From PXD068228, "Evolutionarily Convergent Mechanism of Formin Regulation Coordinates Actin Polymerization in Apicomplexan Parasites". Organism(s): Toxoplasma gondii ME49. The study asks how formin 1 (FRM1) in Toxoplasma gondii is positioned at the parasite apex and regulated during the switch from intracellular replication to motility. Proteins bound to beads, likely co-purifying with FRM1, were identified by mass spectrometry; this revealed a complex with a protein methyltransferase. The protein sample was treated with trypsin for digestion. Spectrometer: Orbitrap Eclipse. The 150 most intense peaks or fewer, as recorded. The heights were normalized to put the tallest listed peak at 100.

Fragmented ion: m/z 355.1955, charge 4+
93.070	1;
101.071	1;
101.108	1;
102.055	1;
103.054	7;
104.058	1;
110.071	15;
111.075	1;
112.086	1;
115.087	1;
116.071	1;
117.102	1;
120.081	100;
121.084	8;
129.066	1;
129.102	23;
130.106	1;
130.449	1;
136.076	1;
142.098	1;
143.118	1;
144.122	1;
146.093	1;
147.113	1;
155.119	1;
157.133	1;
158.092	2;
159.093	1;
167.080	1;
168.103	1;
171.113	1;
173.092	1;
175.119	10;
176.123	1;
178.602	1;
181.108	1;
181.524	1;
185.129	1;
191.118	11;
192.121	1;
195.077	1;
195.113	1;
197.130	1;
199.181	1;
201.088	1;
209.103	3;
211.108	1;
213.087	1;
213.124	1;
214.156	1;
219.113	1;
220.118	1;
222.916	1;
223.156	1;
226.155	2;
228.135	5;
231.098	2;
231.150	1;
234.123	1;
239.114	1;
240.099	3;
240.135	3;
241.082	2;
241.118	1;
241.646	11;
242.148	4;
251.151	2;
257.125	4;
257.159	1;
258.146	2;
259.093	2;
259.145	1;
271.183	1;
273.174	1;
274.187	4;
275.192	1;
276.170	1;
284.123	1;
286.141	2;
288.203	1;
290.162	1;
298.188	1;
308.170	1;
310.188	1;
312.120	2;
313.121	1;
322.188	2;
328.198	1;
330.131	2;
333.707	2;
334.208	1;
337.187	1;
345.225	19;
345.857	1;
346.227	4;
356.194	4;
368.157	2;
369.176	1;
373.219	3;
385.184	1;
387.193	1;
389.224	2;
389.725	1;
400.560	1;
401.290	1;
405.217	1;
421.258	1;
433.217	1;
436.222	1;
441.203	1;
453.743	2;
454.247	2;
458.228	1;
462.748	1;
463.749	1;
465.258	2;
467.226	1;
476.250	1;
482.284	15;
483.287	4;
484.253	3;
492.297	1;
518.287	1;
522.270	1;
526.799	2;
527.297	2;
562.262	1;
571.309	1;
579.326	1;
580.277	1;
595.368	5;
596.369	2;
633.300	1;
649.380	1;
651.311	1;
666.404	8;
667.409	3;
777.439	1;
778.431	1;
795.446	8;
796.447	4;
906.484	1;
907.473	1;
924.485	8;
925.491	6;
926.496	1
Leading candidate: FAFKEEALHAVR [very high, 99%]
Mods: none
Chemical formula: C66H100N18O17
Theoretical neutral mass: 1416.7514 Da
Error: +1.1 ppm
Bonds covered: 10 of 11
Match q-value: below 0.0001
Source protein: RNA recognition motif-containing protein (TGME49_321500, S8FBK6)
Position in protein: 185-196
Protein's organism: Toxoplasma gondii
Peak labels: Imm-K 101.108 | Imm-E 102.055 | Imm-H 110.071 | Imm-H isotope 111.075 | Imm-R-17 112.086 | Imm-F 120.081 | Imm-F isotope 121.084 | int. AV-28 143.118 | int. AV-28 isotope 144.122 | int. AL-28 157.133 | y(1)-17 158.092 | int. AV 171.113 | int. EA-28 173.092 | y(1) 175.119 | y(1) isotope 176.123 | int. HA-28 181.108 | int. AL 185.129 | a(2) 191.118 | a(2) isotope 192.121 | int. EA 201.088 | int. HA 209.103 | b(2) 219.113 | int. LH-28 223.156 | int. EE-28 231.098 | int. KE-18 240.135 | int. EE-18 241.082 | y(4)^2+ 241.646 | y(4)^2+ isotope 242.148 | int. LH 251.151 | y(2)-17 257.159 | int. KE 258.146 | int. EE 259.093 | y(2) 274.187 | y(2) isotope 275.192 | int. FK 276.170 | y(5)^2+ 298.188 | int. HAV 308.170 | int. EEA-18 312.120 | int. EEA-18 isotope 313.121 | int. ALH 322.188 | y(3)-17 328.198 | int. EEA 330.131 | y(6)^2+ 333.707 | y(6)^2+ isotope 334.208 | y(3) 345.225 | y(3) isotope 346.227 | y(7)-18^2+ 389.224 | y(7)-18^2+ isotope 389.725 | y(10)^3+ 400.560 | int. LHAV 421.258 | y(8)-18^2+ 453.743 | y(8)-18^2+ isotope 454.247 | int. KEEA 458.228 | y(8)^2+ 462.748 | y(4)-17 465.258 | int. AFKE 476.250 | y(4) 482.284 | y(4) isotope 483.287 | y(9)-17^2+ 518.287 | y(9)^2+ 526.799 | y(9)^2+ isotope 527.297 | y(5) 595.368 | y(5) isotope 596.369 | y(6)-17 649.380 | y(6) 666.404 | y(6) isotope 667.409 | y(7)-18 777.439 | y(7) 795.446 | y(7) isotope 796.447 | y(8)-18 906.484 | y(8) 924.485 | y(8) isotope 925.491 | y(8) 2nd isotope 926.496